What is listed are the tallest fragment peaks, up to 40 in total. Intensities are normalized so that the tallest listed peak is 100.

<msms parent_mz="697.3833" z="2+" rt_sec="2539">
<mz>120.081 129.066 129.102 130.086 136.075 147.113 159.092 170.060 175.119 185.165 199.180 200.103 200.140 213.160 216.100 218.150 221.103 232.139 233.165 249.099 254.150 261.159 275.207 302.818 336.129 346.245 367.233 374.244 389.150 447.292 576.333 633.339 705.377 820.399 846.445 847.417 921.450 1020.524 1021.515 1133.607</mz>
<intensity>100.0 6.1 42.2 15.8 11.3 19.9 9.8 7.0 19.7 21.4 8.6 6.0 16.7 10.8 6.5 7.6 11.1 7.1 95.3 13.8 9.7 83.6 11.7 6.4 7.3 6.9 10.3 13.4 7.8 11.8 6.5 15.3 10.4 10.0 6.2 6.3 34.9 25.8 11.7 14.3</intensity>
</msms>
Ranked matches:
1. FLIVTDEETAKK: 99%
Modifications: none
Theoretical neutral mass: 1392.7500 Da
Bond coverage: 10 of 11
Protein: tRNA-modifying protein YgfZ (PMI2017, B4F0N5)
Residues: 161-172
Ions assigned: 147.113 [y1] | 275.207 [y2] | 346.245 [y3] | 447.292 [y4] | 576.333 [y5] | 705.377 [y6] | 820.399 [y7] | 921.450 [y8] | 1020.524 [y9] | 1133.607 [y10] | 261.159 [b2] | 374.244 [b3] | 129.102 [y1-H2O] | 130.086 [y1-NH3] | 233.165 [a2] | 185.165 [internal IV-CO] | 200.140 [internal AK] | 213.160 [internal IV] | 120.081 [imm(F)]

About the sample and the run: Organisms in this study: Candida albicans and Proteus mirabilis HI4320. Recorded for this sample: strain: HI4320; medium: KBM cell culture medium; treatment: none (unconditioned medium); time: 5 h. The protease here was trypsin. Mass spectrometer: Q Exactive HF.